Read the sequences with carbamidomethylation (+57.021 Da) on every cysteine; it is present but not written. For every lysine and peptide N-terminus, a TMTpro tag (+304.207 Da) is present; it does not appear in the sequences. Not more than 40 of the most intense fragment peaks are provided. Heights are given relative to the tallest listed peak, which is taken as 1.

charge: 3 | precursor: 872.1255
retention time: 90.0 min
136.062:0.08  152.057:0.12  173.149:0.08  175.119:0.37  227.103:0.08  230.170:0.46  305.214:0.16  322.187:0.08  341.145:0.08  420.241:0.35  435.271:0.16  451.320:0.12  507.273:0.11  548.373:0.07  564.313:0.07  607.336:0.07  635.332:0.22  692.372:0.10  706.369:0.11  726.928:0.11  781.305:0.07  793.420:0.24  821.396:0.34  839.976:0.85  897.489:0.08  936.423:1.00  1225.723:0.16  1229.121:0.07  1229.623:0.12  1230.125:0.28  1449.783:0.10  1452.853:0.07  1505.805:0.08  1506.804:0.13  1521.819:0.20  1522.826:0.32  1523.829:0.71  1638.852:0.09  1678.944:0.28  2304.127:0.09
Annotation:
y1: 175.119
internal PE: 227.103
tag ion: 305.214
y2: 322.187
internal PEN: 341.145
b1: 420.241
y3: 435.271
b2: 507.273
y4: 564.313
a3: 607.336
b3: 635.332
y5: 692.372
b4: 706.369
y9²⁺: 726.928
y6: 793.420
b5: 821.396
y11²⁺: 839.976
y12²⁺: 897.489
b6: 936.423
y7: 1225.723
y9: 1452.853
y11: 1678.944
Peptide matches:
1. DSQADDPENIKTQELFR (very strong, 99%)
Modified residues: only the fixed ones | Elemental formula: C100[13C]14H182N26[15N]4O39

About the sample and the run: The biological material was derived from Homo sapiens. Cardiomyocytes were lysed in SDS, reduced, alkylated, digested with trypsin, labelled with TMTpro, pooled and split into 20 high-pH fractions. FFPE heart tissue was digested label-free. Both were run on nanoLC C18 with Orbitrap Exploris 480 DDA. Digestion protease: trypsin. Spectra from Orbitrap Exploris 480, fragmentation method HCD.